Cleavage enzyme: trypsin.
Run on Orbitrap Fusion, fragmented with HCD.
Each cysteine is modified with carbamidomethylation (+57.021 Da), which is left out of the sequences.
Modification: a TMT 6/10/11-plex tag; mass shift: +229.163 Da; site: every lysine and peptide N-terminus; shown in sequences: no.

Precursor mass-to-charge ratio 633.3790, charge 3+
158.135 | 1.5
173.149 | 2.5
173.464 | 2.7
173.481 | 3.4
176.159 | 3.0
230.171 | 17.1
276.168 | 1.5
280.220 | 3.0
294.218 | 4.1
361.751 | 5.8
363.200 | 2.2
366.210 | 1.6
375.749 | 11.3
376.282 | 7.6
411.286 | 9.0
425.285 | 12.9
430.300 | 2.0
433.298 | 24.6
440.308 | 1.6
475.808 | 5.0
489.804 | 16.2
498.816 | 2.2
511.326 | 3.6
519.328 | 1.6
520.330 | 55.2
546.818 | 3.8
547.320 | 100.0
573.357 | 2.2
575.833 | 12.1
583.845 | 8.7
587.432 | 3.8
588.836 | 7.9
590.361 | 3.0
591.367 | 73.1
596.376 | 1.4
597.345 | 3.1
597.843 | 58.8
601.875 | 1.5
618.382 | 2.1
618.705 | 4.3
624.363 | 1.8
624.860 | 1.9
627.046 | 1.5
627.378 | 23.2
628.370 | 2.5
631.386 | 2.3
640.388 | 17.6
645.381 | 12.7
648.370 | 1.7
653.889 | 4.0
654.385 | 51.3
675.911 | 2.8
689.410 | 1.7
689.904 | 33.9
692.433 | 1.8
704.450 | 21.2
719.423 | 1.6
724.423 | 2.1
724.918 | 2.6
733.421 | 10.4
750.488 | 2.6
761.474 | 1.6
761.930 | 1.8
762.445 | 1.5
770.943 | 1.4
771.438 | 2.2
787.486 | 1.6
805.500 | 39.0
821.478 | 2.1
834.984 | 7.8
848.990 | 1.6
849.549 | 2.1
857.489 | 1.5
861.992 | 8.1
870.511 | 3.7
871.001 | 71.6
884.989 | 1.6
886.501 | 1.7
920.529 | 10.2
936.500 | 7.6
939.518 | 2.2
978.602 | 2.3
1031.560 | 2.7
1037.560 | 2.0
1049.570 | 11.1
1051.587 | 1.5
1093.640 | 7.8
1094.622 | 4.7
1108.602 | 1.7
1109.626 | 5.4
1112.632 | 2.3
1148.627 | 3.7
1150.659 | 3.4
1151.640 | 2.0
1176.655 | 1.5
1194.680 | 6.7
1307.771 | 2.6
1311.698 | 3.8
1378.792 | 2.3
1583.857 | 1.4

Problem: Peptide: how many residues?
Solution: Length: 11 residues.

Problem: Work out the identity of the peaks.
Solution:
| m/z | ion |
|---|---|
| 376.282 | y1 +K |
| 433.298 | y2 +G |
| 520.330 | y3 +S |
| 591.367 | y4 +A |
| 704.450 | y5 +L |
| 805.500 | y6 +T |
| 920.529 | y7 +D |
| 1049.570 | y8 +E |
| 1148.627 | y9 +V |
| 1311.698 | y10 +Y |
| 587.432 | b1 +K |
| 294.218 | b1++ |
| 750.488 | b2 +Y |
| 375.749 | b2++ |
| 425.285 | b3++ +V |
| 978.602 | b4 +E |
| 489.804 | b4++ |
| 1093.640 | b5 +D |
| 547.320 | b5++ |
| 1194.680 | b6 +T |
| 597.843 | b6++ |
| 1307.771 | b7 +L |
| 654.385 | b7++ |
| 1378.792 | b8 +A |
| 689.904 | b8++ |
| 733.421 | b9++ +S |
| 761.930 | b10++ +G |
| 573.357 | y4-H2O |
| 787.486 | y6-H2O |
| 1031.560 | y8-H2O |
| 1176.655 | b6-H2O |
| 588.836 | b6-H2O++ |
| 645.381 | b7-H2O++ |
| 724.423 | b9-H2O++ |
| 627.378 | precursor-H2O+++ |
| 230.171 | cleaved tag |

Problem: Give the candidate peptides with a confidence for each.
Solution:
  KYVEDTLASGK - 0.99

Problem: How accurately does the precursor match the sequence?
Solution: Since the calculated m/z is 633.3782, the error works out to +1.2 ppm.

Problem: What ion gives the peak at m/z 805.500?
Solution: m/z 805.500: y6, the last 6 residues (TLASGK), charge 1+.